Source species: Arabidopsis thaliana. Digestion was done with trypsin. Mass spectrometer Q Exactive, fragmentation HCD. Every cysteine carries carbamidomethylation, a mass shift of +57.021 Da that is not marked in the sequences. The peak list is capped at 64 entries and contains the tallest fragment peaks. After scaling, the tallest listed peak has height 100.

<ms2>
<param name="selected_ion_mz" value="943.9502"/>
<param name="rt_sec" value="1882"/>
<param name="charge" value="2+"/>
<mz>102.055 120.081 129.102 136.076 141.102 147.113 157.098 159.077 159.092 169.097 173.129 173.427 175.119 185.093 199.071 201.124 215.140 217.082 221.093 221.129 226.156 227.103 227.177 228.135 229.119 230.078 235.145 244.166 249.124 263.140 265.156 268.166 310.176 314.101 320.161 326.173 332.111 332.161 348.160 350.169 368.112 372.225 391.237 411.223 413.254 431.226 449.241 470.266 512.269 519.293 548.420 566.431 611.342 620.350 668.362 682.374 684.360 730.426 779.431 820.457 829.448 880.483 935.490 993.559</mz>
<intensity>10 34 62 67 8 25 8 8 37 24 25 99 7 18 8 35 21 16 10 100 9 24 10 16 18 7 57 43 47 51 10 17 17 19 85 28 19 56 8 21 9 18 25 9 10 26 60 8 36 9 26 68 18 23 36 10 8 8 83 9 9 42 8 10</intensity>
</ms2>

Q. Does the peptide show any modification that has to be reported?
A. Negative.

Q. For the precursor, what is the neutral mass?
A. Neutral mass = 2 × (m/z − 1.00728) = 1885.886 Da.

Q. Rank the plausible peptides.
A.
1. VYGVASEDMDSLTFGAPK - high, 99%

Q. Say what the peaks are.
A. {"immonium E": 102.055, "immonium F": 120.081, "y1-H2O": 129.102, "immonium Y": 136.076, "y1": 147.113, "y2-H2O": 226.156, "internal GVA": 228.135, "a2": 235.145, "y2": 244.166, "b2": 263.140, "internal SED-H2O": 314.101, "b3": 320.161, "internal SED": 332.111, "y4": 372.225, "internal SLTF": 449.241, "y5": 519.293, "y8": 820.457, "y9": 935.490}

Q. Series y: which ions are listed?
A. y1, y2, y4, y5, y8 and y9.